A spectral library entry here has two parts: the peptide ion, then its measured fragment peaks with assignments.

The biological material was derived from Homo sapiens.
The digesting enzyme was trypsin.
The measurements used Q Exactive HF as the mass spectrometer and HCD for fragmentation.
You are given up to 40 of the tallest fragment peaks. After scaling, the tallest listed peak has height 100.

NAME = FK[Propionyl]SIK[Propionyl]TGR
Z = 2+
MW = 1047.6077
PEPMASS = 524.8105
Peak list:
- 84.045 (23.6)
- 84.082 (37.7)
- 86.097 (62.1) <immonium L/I>
- 101.072 (17.7)
- 102.056 (8.0)
- 110.072 (13.7)
- 120.081 (52.3) <immonium F>
- 129.103 (11.1)
- 136.076 (48.4)
- 140.107 (83.5)
- 148.061 (16.5)
- 175.119 (28.3) <y1+>
- 233.129 (8.2)
- 303.244 (6.9)
- 311.124 (14.0)
- 332.198 (15.9) <b2+>
- 333.190 (8.5) <y3+>
- 375.199 (10.8)
- 439.222 (7.2)
- 451.278 (7.5) <y7++>
- 452.135 (17.2)
- 502.282 (8.0)
- 503.259 (23.0)
- 517.311 (12.7) <y4+>
- 567.290 (12.0)
- 585.302 (15.6)
- 610.221 (7.3)
- 616.343 (16.4)
- 617.330 (17.6)
- 630.393 (11.9) <y5+>
- 638.216 (13.5)
- 638.420 (8.3)
- 698.386 (9.2)
- 699.399 (6.7)
- 717.427 (100.0) <y6+>
- 737.281 (8.0)
- 744.402 (11.4)
- 780.391 (12.2)
- 826.445 (8.0)
- 901.550 (9.6) <y7+>
Posterior probability: 90%